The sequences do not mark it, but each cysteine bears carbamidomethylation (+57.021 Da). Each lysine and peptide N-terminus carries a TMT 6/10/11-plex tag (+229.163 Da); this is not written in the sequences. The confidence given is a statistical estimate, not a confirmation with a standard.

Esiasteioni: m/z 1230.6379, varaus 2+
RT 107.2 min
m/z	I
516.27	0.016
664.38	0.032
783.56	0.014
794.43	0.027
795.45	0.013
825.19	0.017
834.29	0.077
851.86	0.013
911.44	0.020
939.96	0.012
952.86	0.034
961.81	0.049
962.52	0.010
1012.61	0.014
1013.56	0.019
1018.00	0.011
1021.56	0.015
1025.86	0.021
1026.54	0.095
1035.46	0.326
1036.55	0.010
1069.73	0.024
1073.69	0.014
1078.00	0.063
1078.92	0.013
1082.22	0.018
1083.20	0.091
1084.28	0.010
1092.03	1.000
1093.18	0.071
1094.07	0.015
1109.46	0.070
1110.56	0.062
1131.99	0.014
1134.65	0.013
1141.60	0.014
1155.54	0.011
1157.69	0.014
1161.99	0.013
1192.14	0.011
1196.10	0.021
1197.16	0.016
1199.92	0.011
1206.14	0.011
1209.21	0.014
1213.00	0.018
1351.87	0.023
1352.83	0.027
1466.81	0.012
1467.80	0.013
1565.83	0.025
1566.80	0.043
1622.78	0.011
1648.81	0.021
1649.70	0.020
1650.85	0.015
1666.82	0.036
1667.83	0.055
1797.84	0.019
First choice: VYGDENSDKVTPGTFIPY
Estimated probability: 0.99
Calculated monoisotopic mass: 2459.2626 Da
Intensity explained: 61%
Bond coverage: 7 of 17
Annotation: 664.38 [b4] | 794.43 [y7] | 795.45 [y7+i] | 1035.46 [b15^2] | 1092.03 [b16^2] | 1109.46 [b8] | 1110.56 [b8+i] | 1351.87 [y10] | 1565.83 [b10] | 1648.81 [b11-18] | 1649.70 [b11-18+i] | 1666.82 [b11] | 1667.83 [y13]

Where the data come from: The sample comes from Homo sapiens. Sample details: fraction: 5. Proteolysis: trypsin. MS instrument: Orbitrap Fusion Lumos | fragmentation: CID. Expect fragment mass errors of up to 0.5 m/z.